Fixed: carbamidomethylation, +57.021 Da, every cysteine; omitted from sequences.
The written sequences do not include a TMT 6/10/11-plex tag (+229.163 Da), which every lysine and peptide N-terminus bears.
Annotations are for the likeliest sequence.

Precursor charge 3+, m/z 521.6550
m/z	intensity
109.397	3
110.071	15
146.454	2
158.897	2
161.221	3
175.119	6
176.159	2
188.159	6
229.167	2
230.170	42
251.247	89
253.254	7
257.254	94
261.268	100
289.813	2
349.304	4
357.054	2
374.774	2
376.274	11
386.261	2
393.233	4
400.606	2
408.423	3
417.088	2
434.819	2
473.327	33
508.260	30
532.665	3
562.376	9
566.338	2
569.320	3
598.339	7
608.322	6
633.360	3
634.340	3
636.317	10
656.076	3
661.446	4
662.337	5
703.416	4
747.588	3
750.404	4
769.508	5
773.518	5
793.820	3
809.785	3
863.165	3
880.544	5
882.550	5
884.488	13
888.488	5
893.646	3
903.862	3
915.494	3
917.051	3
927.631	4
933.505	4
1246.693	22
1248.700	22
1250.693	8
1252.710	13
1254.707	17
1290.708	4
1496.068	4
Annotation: 376.274 (y1) | 473.327 (y2) | 927.631 (y4) | 393.233 (b1) | 508.260 (b2) | 636.317 (b3) | 608.322 (a3) | 230.170 (cleaved tag)
Candidates:
#1 YDQPKPK (confidence 90%)
Elemental formula: C64[13C]12H122N13[15N]3O18
Precursor error: -0.3 ppm
Explained intensity: 20%
Backbone bonds with an ion: 5 of 6
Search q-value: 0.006
Source protein: Translocon-associated protein subunit beta (MGAL_10B021019, A0A8B6E3A2)
Protein positions: 232-238
Taxon: Mytilus galloprovincialis
Residues the ladder does not order: P4-K5

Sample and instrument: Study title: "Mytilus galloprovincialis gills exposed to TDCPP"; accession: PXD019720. Sample organism: Mytilus galloprovincialis. Recorded for this sample: run type: fraction series; material: gills; mixed conditions: control, solvent control (acetone) and TDCPP 10 µg/L at 7 and 28 days; extract: high pH reversed-phase peptide fraction; fraction: fraction 5. Proteins were cut into peptides with trypsin. Run on LTQ Orbitrap Elite.